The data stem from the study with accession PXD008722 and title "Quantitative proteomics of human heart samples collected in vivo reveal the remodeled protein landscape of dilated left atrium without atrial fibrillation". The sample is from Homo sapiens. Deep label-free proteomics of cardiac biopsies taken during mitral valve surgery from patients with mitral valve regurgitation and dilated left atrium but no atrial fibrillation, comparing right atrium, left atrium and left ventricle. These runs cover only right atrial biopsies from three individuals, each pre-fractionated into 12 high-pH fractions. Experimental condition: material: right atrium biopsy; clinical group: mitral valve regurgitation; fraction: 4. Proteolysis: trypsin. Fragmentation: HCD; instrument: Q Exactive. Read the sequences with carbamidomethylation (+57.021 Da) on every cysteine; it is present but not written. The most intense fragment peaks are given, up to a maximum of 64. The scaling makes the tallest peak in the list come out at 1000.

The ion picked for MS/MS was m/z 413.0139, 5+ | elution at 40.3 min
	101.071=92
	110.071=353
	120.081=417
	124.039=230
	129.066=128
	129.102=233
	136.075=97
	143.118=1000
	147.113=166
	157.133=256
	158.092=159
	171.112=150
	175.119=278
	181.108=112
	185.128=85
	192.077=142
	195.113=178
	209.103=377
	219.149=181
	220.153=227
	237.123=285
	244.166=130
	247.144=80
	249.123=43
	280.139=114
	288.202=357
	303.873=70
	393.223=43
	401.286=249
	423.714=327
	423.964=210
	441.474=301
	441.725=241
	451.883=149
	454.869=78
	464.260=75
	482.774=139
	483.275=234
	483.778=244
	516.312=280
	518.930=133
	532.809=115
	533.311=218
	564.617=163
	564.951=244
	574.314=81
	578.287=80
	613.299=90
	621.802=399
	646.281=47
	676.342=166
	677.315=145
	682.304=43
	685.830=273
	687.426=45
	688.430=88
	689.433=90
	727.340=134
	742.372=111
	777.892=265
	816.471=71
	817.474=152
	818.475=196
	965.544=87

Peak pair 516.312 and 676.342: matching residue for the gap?
The gap is 160.030, which matches cysteine (C) with carbamidomethylation, residue mass 160.031.

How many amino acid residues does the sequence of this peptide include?
18 amino acid residues.

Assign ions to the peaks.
{"175.119": "y1", "288.202": "y2", "401.286": "y3", "516.312": "y4", "676.342": "y5", "578.287": "y9^2", "621.802": "y10^2", "685.830": "y11^2", "742.372": "y12^2", "777.892": "y13^2", "518.930": "y13^3", "564.617": "y14^3", "677.315": "y11-NH3^2", "158.092": "a2", "280.139": "int. AHA", "393.223": "int. ALAH", "101.071": "imm(Q)", "110.071": "imm(H)", "564.951": "y14^3+i"}

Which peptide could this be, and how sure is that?
NALAHALQSARHDCDLLR
Certainty: 99%

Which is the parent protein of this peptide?
Myosin-6 (MYH6, P13533), residues 1329 to 1346 (other genes whose proteins hold it: 1).

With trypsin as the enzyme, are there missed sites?
Missed cleavage count: 1; located after R11.